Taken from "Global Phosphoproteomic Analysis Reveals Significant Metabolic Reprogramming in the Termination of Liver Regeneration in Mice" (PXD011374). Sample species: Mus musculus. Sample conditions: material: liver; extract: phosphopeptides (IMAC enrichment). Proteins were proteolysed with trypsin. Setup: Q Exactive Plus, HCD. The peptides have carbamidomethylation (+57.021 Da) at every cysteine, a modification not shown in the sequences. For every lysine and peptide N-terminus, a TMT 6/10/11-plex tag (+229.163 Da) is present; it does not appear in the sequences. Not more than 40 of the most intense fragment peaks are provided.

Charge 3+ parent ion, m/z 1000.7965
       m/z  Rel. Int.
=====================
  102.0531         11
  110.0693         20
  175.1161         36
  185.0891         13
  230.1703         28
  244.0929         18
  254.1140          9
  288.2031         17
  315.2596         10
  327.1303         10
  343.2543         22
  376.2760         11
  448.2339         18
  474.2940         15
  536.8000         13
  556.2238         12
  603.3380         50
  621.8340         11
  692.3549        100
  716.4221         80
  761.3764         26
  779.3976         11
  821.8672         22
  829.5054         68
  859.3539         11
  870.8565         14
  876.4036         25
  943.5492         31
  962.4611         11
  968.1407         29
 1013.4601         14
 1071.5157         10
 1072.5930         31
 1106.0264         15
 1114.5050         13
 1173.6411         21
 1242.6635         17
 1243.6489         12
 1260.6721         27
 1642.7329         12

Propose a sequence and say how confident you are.
LMELLNETSPSSQETHDS(+79.97)PFCLR
Confidence in the match: 99%
Alternative assignments: none close

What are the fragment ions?
692.3549 [y5] | 716.4221 [b4] | 829.5054 [b5] | 603.3380 [b3] | 943.5492 [b6] | 1072.5930 [b7] | 968.1407 [p-H3PO4+++] | 230.1703 [cleaved tag] | 1260.6721 [b9] | 761.3764 [y6-H3PO4] | 876.4036 [y7-H3PO4] | 343.2543 [b1] | 821.8672 [y14-H3PO4++] | 1173.6411 [b8] | 110.0693 [imm(H)] | 448.2339 [y3] | 244.0929 [internal NE] | 288.2031 [y2] | 1242.6635 [b9-H2O] | 474.2940 [b2] | 1106.0264 [b18-H3PO4++] | 870.8565 [y14++] | 1013.4601 [y8-H3PO4] | 1114.5050 [y9-H3PO4] | 556.2238 [y8++] | 1243.6489 [b9-NH3] | 1642.7329 [y14-H3PO4] | 859.3539 [y6] | 1071.5157 [b17++] | 315.2596 [a1]

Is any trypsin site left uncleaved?
No, none.

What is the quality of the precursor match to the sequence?
m/z (calc) = 1000.7942; error = +2.3 ppm.

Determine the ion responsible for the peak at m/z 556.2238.
Ion: y8++. m/z: 556.2238. Corresponds to the last 8 residues (HDSPFCLR), charge 2+.

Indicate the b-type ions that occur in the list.
b1, b2, b3, b4, b5, b6, b7, b8, b9 and b17.